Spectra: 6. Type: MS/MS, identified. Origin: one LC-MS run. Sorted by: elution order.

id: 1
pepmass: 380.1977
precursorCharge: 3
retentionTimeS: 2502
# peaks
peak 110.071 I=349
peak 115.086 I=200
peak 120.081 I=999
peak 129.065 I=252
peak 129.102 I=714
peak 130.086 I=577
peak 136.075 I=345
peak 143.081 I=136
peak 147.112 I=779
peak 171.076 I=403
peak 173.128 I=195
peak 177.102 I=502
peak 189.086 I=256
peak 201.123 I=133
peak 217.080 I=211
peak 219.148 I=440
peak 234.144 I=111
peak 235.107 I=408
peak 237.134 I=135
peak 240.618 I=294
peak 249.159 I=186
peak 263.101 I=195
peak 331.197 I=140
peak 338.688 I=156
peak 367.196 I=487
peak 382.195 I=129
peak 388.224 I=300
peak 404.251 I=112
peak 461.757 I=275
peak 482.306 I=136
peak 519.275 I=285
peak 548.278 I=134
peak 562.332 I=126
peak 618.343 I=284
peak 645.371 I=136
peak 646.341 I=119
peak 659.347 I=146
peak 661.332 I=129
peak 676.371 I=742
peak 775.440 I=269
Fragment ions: 120.081 immonium F, 129.102 y1-H2O, 130.086 y1-NH3, 147.112 y1, 189.086 a2, 201.123 y2-NH3, 217.080 b2, 235.107 internal DF-CO, 263.101 internal DF, 338.688 y6^2, 388.224 y7^2, 461.757 y8^2, 519.275 y9^2, 562.332 y5, 659.347 y6-NH3, 676.371 y6, 775.440 y7
Best candidate: TDFVNSRTAK (99%)

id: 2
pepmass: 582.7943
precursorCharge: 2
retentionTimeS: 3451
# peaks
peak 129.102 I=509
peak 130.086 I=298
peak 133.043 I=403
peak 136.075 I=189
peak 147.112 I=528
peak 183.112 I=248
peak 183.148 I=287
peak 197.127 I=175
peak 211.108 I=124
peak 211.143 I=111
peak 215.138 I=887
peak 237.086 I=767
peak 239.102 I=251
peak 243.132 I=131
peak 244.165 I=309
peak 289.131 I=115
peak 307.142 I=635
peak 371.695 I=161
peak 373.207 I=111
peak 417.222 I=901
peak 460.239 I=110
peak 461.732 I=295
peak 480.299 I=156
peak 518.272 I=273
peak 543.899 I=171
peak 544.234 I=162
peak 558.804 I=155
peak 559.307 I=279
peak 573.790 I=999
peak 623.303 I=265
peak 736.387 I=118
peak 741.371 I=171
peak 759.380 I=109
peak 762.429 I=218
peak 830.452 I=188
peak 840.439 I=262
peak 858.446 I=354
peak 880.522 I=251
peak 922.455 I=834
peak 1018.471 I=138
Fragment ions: 129.102 y1-H2O, 130.086 y1-NH3, 133.043 immonium C(cam), 147.112 y1, 215.138 a2, 243.132 b2, 289.131 y2-H2O, 307.142 y2, 373.207 y6-NH3^2, 461.732 y7^2, 518.272 y8^2, 573.790 precursor-H2O^2, 741.371 b6-H2O, 759.380 b6, 762.429 y6, 830.452 a7, 840.439 b7-H2O, 858.446 b7, 922.455 y7, 1018.471 b8
Best candidate: EIC[Carbamidomethyl]SRLVC[Carbamidomethyl]K (99%)

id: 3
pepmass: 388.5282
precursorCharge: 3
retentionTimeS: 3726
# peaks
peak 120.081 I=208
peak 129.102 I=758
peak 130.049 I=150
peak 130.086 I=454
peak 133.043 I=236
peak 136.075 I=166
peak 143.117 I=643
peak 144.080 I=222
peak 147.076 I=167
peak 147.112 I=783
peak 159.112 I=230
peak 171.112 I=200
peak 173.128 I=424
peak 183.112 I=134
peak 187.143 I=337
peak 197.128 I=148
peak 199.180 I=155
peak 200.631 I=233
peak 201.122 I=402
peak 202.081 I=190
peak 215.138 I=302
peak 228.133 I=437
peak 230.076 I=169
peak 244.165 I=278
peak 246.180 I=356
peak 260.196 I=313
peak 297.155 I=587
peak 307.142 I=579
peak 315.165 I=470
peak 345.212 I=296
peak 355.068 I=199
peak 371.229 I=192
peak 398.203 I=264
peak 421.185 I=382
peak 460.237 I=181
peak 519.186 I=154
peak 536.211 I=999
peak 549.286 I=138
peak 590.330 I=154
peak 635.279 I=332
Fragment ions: 129.102 y1-H2O, 130.086 y1-NH3, 133.043 immonium C(cam), 147.112 y1, 228.133 b2, 297.155 b3-H2O, 307.142 y2, 315.165 b3, 421.185 y3, 519.186 y4-NH3, 536.211 y4, 635.279 y5
Best candidate: INSITVDNC[Carbamidomethyl]K (99%)

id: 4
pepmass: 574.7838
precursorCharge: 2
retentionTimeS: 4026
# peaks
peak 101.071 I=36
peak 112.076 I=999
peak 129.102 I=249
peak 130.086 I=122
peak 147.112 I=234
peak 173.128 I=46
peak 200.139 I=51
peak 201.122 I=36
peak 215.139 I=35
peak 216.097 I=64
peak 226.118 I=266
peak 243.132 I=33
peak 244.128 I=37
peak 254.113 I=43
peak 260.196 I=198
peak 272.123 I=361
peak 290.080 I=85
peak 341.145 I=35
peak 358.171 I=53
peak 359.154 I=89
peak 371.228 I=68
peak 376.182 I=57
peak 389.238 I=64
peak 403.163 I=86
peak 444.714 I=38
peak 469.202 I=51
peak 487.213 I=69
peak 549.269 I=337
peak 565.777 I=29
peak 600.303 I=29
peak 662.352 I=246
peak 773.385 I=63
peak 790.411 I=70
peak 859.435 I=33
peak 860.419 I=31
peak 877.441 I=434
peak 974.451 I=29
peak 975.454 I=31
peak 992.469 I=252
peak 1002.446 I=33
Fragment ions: 101.071 immonium Q, 129.102 a1, 130.086 y1-NH3, 147.112 y1, 215.139 internal EL-CO, 216.097 internal SQ, 243.132 internal EL, 244.128 a2, 254.113 b2-H2O, 260.196 y2, 272.123 b2, 290.080 internal C[Carbamidomethyl]E, 341.145 b3-H2O, 359.154 b3, 371.228 y3-H2O, 389.238 y3, 403.163 internal IC[Carbamidomethyl]E, 469.202 b4-H2O, 487.213 b4, 549.269 y4, 565.777 precursor-H2O^2, 662.352 y5, 773.385 y6-NH3, 790.411 y6, 859.435 y7-H2O, 860.419 y7-NH3, 877.441 y7, 974.451 y8-H2O, 975.454 y8-H2O isotope, 992.469 y8, 1002.446 b8
Best candidate: [Carbamyl]-LDSQIC[Carbamidomethyl]ELK (99%)

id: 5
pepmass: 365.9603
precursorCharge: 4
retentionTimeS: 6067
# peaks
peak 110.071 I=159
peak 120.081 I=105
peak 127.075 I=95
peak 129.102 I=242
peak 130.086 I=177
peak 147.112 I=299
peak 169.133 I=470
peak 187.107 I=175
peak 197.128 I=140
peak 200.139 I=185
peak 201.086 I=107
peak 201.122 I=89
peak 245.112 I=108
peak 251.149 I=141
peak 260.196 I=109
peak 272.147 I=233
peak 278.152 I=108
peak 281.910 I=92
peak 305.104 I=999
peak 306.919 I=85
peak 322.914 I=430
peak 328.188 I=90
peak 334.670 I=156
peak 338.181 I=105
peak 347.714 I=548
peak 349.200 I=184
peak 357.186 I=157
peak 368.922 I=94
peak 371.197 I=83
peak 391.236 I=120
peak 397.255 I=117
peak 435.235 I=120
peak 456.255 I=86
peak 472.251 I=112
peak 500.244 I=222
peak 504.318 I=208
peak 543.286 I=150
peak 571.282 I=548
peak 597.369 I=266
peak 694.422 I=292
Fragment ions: 110.071 immonium H, 129.102 y1-H2O, 130.086 y1-NH3, 147.112 y1, 187.107 a2, 260.196 y2, 334.670 b6^2, 338.181 internal SLH, 347.714 y6^2, 357.186 internal REA, 397.255 y3, 435.235 internal PSLH, 456.255 internal VREA, 472.251 a4, 500.244 b4, 543.286 a5, 571.282 b5, 597.369 y5, 694.422 y6
Best candidate: DVREAPVPSLHLK (99%)

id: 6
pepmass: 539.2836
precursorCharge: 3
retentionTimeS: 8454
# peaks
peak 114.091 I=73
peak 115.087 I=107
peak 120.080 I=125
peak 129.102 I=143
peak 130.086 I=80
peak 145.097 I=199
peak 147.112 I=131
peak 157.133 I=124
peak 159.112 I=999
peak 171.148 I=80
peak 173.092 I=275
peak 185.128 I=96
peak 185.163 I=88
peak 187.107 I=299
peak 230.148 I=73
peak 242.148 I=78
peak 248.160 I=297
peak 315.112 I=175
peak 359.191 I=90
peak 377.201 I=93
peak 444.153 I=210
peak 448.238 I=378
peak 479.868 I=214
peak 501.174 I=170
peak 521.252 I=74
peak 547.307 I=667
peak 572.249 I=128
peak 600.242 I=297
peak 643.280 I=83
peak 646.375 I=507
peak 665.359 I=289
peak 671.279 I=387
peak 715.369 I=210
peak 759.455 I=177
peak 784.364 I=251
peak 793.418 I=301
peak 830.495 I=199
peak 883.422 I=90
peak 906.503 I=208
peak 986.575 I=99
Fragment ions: 129.102 y1-H2O, 130.086 y1-NH3, 147.112 y1, 157.133 internal AL-CO, 159.112 a2, 185.128 internal AL, 187.107 b2, 230.148 y2-H2O, 248.160 y2, 315.112 internal PGC[Carbamidomethyl], 359.191 y3-H2O, 377.201 y3, 444.153 internal PGC[Carbamidomethyl]E, 448.238 y4, 501.174 internal PGC[Carbamidomethyl]EG, 547.307 y5, 600.242 internal PGC[Carbamidomethyl]EGV, 646.375 y6, 715.369 y14^2, 759.455 y7, 830.495 y8
Best candidate: SVPGC[Carbamidomethyl]EGVALVVAQ[Deamidated]TK (99%)

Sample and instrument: The sample originates from Homo sapiens. Conditions of this sample: material: colorectal tissue, microdissected cells (FFPE); clinical group: normal mucosa. Cleaved with trypsin. Peptides were fragmented with HCD.